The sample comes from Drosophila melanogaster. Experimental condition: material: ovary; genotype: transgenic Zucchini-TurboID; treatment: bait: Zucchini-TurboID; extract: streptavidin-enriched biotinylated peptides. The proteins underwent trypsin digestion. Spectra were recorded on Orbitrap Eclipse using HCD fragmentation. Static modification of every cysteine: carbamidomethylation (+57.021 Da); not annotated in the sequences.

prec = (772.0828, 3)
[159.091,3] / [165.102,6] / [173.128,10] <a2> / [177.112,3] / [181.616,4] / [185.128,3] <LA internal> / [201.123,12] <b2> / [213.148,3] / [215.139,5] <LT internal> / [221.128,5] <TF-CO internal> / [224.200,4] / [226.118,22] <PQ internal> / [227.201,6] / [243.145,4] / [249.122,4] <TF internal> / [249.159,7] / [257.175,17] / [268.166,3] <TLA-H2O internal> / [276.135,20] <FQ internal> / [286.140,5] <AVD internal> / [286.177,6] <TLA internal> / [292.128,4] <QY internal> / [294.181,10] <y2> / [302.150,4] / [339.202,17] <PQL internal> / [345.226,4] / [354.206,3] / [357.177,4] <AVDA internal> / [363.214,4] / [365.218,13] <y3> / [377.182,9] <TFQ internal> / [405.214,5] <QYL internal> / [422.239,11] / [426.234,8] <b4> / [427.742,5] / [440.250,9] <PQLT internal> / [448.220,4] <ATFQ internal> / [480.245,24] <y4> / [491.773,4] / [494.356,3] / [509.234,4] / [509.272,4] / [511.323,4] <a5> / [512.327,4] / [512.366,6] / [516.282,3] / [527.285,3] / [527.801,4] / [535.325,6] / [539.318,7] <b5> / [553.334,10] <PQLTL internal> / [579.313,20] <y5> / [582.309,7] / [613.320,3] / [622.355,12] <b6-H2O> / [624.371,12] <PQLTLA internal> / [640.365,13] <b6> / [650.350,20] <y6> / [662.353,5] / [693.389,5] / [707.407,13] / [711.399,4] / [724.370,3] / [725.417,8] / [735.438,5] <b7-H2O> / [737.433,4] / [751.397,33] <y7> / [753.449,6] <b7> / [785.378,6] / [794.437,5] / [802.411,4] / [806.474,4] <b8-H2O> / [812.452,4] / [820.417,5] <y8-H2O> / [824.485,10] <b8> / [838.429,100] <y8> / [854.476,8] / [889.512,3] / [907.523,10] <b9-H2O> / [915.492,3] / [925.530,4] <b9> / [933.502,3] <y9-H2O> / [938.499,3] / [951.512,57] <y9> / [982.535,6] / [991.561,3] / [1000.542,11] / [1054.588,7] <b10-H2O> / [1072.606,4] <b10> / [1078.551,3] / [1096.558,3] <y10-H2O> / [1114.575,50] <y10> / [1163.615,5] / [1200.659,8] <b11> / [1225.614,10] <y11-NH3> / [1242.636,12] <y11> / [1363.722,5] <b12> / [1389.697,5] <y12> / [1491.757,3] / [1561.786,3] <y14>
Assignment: ISPQLTLATFQYLSTAVDAFK (confidence 0.99)
Modified residues: none
Formula: C108H168N24O32
Calculated monoisotopic mass: 2313.2256 Da
Intensity explained: 72%
Cleavages seen: 17 of 20
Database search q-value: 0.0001
Source protein: Unextended protein (uex, A0A0B7P9G0)
Protein positions: 550-570
Species: Drosophila melanogaster
Precursor neutral mass: 2313.227 Da